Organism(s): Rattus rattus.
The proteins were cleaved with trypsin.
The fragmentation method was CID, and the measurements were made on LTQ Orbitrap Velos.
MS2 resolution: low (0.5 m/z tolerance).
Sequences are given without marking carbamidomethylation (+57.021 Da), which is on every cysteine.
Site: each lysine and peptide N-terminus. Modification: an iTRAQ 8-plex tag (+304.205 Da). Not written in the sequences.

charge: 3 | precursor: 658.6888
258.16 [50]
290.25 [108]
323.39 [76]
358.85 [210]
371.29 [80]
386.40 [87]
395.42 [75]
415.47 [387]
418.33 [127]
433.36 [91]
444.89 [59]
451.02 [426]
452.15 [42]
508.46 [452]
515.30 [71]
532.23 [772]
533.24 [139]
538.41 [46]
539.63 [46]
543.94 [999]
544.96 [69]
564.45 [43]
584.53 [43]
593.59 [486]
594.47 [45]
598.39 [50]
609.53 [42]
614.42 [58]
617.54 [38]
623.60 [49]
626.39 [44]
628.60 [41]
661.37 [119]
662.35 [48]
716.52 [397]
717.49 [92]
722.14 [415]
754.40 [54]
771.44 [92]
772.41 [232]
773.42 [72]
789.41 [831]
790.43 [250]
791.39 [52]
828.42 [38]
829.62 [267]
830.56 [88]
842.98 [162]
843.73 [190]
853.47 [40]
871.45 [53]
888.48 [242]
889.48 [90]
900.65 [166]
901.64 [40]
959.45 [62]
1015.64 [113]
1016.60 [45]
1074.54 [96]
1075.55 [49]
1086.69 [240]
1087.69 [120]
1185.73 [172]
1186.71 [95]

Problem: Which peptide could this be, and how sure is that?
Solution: QVIALADAVQENQDR
Probability: 0.99

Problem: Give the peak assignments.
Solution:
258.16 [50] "?"
290.25 [108] "y2"
323.39 [76] "?"
358.85 [210] "b4++"
371.29 [80] "?"
386.40 [87] "?"
395.42 [75] "y6++"
415.47 [387] "b5++"
418.33 [127] "y3"
433.36 [91] "b1"
444.89 [59] "y7++"
451.02 [426] "b6++"
452.15 [42] "?"
508.46 [452] "b7++"
515.30 [71] "?"
532.23 [772] "y4"
533.24 [139] "y4 iso1"
538.41 [46] "?"
539.63 [46] "?"
543.94 [999] "b8++"
544.96 [69] "?"
564.45 [43] "y10-H2O++"
584.53 [43] "b9-H2O++"
593.59 [486] "b9++"
594.47 [45] "?"
598.39 [50] "?"
609.53 [42] "?"
614.42 [58] "?"
617.54 [38] "a3"
623.60 [49] "?"
626.39 [44] "?"
628.60 [41] "?"
661.37 [119] "y5"
662.35 [48] "y5 iso1"
716.52 [397] "b4"
717.49 [92] "b4 iso1"
722.14 [415] "b11++ or y13++"
754.40 [54] "?"
771.44 [92] "y14++ or y6-H2O"
772.41 [232] "y6-NH3"
773.42 [72] "y6-NH3 iso1"
789.41 [831] "y6"
790.43 [250] "y6 iso1"
791.39 [52] "?"
828.42 [38] "?"
829.62 [267] "b5"
830.56 [88] "b5 iso1"
842.98 [162] "b13++"
843.73 [190] "?"
853.47 [40] "?"
871.45 [53] "y7-NH3"
888.48 [242] "y7"
889.48 [90] "y7 iso1"
900.65 [166] "b6"
901.64 [40] "b6 iso1"
959.45 [62] "y8"
1015.64 [113] "b7"
1016.60 [45] "b7 iso1"
1074.54 [96] "y9"
1075.55 [49] "y9 iso1"
1086.69 [240] "b8"
1087.69 [120] "b8 iso1"
1185.73 [172] "b9"
1186.71 [95] "b9 iso1"